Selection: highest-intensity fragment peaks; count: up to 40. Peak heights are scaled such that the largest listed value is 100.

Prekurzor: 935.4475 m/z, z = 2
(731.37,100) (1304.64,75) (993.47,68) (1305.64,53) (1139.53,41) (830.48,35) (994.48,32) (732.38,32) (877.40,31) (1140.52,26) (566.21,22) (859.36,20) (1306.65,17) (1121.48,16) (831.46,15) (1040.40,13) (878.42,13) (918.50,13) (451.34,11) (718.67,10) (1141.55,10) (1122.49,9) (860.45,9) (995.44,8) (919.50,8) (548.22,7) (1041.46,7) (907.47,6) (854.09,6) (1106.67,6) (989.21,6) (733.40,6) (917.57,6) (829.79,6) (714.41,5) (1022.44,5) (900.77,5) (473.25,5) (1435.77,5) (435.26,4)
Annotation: 731.37 = y6 | 830.48 = y7 | 993.47 = y8 | 1106.67 = y9 | 1304.64 = y11 | 1435.77 = y12 | 718.67 = y12^2 | 435.26 = b4 | 566.21 = b5 | 877.40 = b8 | 1040.40 = b9 | 1139.53 = b10 | 714.41 = y6-NH3 | 548.22 = b5-H2O | 859.36 = b8-H2O | 1022.44 = b9-H2O | 1121.48 = b10-H2O | 732.38 = y6 13C | 831.46 = y7 13C | 860.45 = b8-H2O 13C | 878.42 = b8 13C | 994.48 = y8 13C | 1041.46 = b9 13C | 1122.49 = b10-H2O 13C | 1140.52 = b10 13C | 1305.64 = y11 13C
Call: TGFEMPTIYVPNMNQK (confidence 90%)
Formula: C83H128N20O25S2; Calculated monoisotopic mass: 1868.8801 Da; Cleavages seen: 6 of 15; Residues whose order the peaks leave open: T1-E4, P6-T7, P11-K16

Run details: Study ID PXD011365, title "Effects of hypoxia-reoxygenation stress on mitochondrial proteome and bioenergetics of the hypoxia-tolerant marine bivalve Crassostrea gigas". Organism of origin: Magallana gigas. Experimental condition: material: gill mitochondria; extract: phosphoprotein-enriched mitochondrial proteins. Protease: trypsin. Expect fragment mass errors of up to 0.5 m/z.